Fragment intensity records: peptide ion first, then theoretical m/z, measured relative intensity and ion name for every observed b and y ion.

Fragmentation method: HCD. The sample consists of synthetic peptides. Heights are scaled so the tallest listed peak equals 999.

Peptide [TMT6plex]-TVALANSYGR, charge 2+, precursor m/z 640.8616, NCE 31
```
175.119|619 y1
232.140|110 y2
331.218|919 b1
395.204|120 y3
430.286|629 b2
482.236|160 y4
501.323|829 b3
596.279|180 y5
614.407|999 b4
667.316|490 y6
685.445|829 b5
780.400|430 y7
799.488|470 b6
851.437|939 y8
886.520|529 b7
950.505|939 y9
1049.583|140 b8
1106.604|340 b9
```

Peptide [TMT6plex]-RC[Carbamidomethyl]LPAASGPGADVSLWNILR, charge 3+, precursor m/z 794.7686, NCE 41
```
175.119|969 y1
193.639|120 b1 2+
273.655|240 b2 2+
288.203|270 y2
330.197|200 b3 2+
378.723|480 b4 2+
386.271|250 b1
401.287|140 y3
414.242|699 b5 2+
449.760|559 b6 2+
493.276|460 b7 2+
515.330|340 y4
521.787|599 b8 2+
570.313|200 b9 2+
598.824|509 b10 2+
634.343|110 b11 2+
659.386|210 b3
691.856|999 b12 2+
701.409|509 y5
741.390|70 b13 2+
784.906|200 b14 2+
814.493|350 y6
827.476|260 b5
898.513|200 b6
901.525|909 y7
985.545|120 b7
1000.594|639 y8
1042.567|370 b8
1115.621|330 y9
1186.658|120 y10
1243.679|370 y11
1340.732|110 y12
1397.754|50 y13
```

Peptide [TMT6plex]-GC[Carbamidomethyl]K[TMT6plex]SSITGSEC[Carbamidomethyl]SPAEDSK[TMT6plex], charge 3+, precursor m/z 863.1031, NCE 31
```
376.276|140 y1
438.237|310 y6 2+
446.260|30 b4 2+
463.308|629 y2
481.753|90 y7 2+
489.776|130 b5 2+
546.318|280 b6 2+
561.769|30 y8 2+
578.335|280 y3
596.842|320 b7 2+
625.352|150 b8 2+
668.868|220 b9 2+
707.377|220 y4
733.390|509 b10 2+
778.414|200 y5
813.405|639 b11 2+
856.921|889 b12 2+
875.467|999 y6
905.447|50 b13 2+
940.966|160 b14 2+
962.499|300 y7
1005.487|170 b15 2+
1063.001|529 b16 2+
1091.628|120 b6
1106.517|50 b17 2+
1122.530|230 y8
1192.676|70 b7
1249.698|50 b8
1251.572|90 y9
1336.729|40 b9
1338.604|60 y10
1395.626|140 y11
1465.772|50 b10
1496.674|110 y12
1625.803|40 b11
1712.835|50 b12
```

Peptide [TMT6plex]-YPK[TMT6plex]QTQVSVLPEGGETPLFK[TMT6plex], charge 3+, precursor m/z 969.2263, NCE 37
```
367.244|30 y4 2+
376.276|250 y1
393.234|220 b1
424.276|20 b3 2+
488.305|50 b4 2+
523.344|250 y2
538.829|80 b5 2+
602.858|410 b6 2+
636.428|60 y3
652.392|390 b7 2+
695.908|999 b8 2+
708.900|20 y11 2+
733.481|619 y4
745.443|430 b9 2+
801.985|250 b10 2+
834.529|100 y5
847.544|20 b3
915.032|10 b12 2+
975.603|30 b4
1020.593|30 y7
1076.651|10 b5
1077.614|90 y8
1204.709|30 b6
1206.657|30 y9
1303.710|210 y10
1390.809|30 b8
1416.794|20 y11
1489.878|20 b9
1602.962|20 b10
```

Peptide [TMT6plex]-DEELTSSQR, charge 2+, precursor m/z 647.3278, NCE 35
```
175.119|999 y1
303.178|110 y2
345.197|599 b1
390.210|80 y3
474.240|340 b2
477.242|120 y4
578.289|180 y5
603.282|839 b3
691.373|340 y6
716.366|569 b4
817.414|390 b5
820.416|240 y7
904.446|240 b6
949.458|450 y8
991.478|140 b7
```

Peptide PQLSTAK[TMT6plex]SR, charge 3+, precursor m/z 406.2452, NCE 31
```
175.119|80 y1
226.119|220 b2
310.208|10 y3 2+
339.203|20 b3
345.727|20 y4 2+
396.250|50 y5 2+
439.766|340 y6 2+
496.309|999 y7 2+
560.338|679 y8 2+
791.494|10 y5
878.526|30 y6
```

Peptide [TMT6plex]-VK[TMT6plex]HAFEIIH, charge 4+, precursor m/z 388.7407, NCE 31
```
156.077|939 y1
256.147|20 y4 2+
269.161|180 y2
275.190|250 b3 3+
298.869|70 b4 3+
329.239|80 b1
329.682|30 y5 2+
343.752|779 b2 2+
347.892|40 b5 3+
382.245|70 y3
390.906|180 b6 3+
412.281|999 b3 2+
428.601|30 b7 3+
433.730|20 y7 2+
447.800|330 b4 2+
511.287|140 y4
521.334|90 b5 2+
585.855|460 b6 2+
642.397|70 b7 2+
658.356|50 y5
686.497|20 b2
729.393|10 y6
```

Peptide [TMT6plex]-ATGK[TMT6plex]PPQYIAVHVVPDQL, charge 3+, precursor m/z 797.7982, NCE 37
```
132.102|20 y1
260.160|140 y2
301.207|60 b1
375.187|50 y3
402.255|30 b2
408.771|180 b4 2+
457.297|20 b5 2+
459.276|10 b3
472.240|270 y4
569.853|350 b7 2+
571.309|50 y5
651.385|440 b8 2+
707.927|380 b9 2+
743.445|999 b10 2+
792.979|619 b11 2+
816.534|130 b4
861.509|90 b12 2+
911.043|20 b13 2+
1301.762|20 b8
1414.846|10 b9
1485.883|30 b10
1584.951|20 b11
```